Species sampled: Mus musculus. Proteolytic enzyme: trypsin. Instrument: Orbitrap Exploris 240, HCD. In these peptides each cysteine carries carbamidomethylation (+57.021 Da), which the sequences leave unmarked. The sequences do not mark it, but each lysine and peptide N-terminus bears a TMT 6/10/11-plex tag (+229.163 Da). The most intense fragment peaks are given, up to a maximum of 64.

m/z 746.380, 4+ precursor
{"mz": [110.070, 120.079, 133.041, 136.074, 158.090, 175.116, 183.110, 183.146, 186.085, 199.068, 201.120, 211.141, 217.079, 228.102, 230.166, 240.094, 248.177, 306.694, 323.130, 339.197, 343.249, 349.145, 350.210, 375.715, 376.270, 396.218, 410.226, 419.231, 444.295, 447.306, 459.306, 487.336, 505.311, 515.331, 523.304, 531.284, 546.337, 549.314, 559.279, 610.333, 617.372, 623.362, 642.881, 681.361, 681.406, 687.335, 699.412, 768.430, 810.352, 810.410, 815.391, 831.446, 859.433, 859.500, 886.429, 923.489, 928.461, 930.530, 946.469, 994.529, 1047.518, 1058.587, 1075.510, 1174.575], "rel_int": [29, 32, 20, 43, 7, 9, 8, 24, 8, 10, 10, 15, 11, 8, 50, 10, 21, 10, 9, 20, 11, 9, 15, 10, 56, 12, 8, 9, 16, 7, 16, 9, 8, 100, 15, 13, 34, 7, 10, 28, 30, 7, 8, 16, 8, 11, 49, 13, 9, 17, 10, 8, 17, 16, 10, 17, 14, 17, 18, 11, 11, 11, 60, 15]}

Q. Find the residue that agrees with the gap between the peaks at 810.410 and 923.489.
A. Between the peaks lies a gap of 113.079, matching leucine or isoleucine (L/I), for which the residue mass is 113.084.

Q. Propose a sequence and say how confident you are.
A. LTAPSCSEVPLQGYQQALEASM[Oxidation]K
Confidence: secure, 99%

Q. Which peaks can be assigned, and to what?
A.
133.041  immonium C(cam)
136.074  immonium Y
158.090  QG-CO internal
183.146  PL-CO internal
186.085  QG internal
199.068  SE-H2O internal
211.141  PL internal
217.079  SE internal
230.166  tag ion
339.197  PLQ internal
343.249  b1
349.145  QGY internal
376.270  y1
396.218  PLQG internal
444.295  b2
459.306  y2-CH4SO
487.336  a3
515.331  b3
523.304  y2
546.337  y3-CH4SO
559.279  PLQGY internal
610.333  y3
617.372  y4-CH4SO
681.406  b5-H2O
687.335  PLQGYQ internal
699.412  b5
810.410  y5
831.446  a6
859.433  b6
859.500  y6-CH4SO
923.489  y6
928.461  b7-H2O
930.530  y7-CH4SO
946.469  b7
994.529  y7
1047.518  a8
1058.587  y8-CH4SO
1075.510  b8
1174.575  b9

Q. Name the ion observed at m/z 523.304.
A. Assignment for m/z 523.304: y2, i.e. the last 2 residues (MK), charge 1+.